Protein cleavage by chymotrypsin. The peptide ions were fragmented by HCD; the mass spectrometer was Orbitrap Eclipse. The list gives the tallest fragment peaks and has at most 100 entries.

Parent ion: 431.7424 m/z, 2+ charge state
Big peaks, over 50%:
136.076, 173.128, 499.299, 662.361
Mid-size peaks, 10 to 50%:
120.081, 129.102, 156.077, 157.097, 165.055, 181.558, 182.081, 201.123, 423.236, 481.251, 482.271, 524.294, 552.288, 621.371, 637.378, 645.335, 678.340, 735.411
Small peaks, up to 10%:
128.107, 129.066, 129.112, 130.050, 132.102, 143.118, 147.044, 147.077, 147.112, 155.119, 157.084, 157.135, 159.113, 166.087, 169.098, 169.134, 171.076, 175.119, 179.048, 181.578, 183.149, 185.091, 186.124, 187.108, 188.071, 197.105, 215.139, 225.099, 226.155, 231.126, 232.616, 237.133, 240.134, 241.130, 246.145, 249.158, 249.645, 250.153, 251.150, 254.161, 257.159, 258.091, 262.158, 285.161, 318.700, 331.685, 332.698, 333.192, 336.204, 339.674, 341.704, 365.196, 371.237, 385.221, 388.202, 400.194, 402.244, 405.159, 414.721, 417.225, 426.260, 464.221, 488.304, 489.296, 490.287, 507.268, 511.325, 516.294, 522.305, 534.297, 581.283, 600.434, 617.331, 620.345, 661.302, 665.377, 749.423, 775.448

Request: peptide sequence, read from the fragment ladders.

The precursor at m/z 431.7424 with charge 2+ has a neutral mass of 861.470 Da.

y ladder as read from the C-terminus, with water plus a proton (19.018) as the base:
y1 147.077: +128.059 = Q
y2 246.145: +99.068 = V
y3 402.244: +156.099 = R
y4 499.299: +97.055 = P
y5 662.361: +163.062 = Y
y6 775.448: +113.087 = L/I
Going from the last y ion to the whole peptide (MH+): 87.03 = S

Spectrum assigned to SIYPRVQ (calc. 861.471 Da). The ladders do not distinguish L from I.

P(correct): 0.99
Annotated peaks: 129.066 [y1-H2O], 129.112 [Imm-R], 130.050 [y1-NH3], 136.076 [Imm-Y], 147.077 [y1], 173.128 [a2], 201.123 [b2], 246.145 [y2], 250.153 [y4 2+], 254.161 [internal PR], 331.685 [y5 2+], 385.221 [y3-NH3], 402.244 [y3], 417.225 [internal YPR], 482.271 [y4-NH3], 499.299 [y4], 516.294 [internal YPRV], 645.335 [y5-NH3], 662.361 [y5], 775.448 [y6]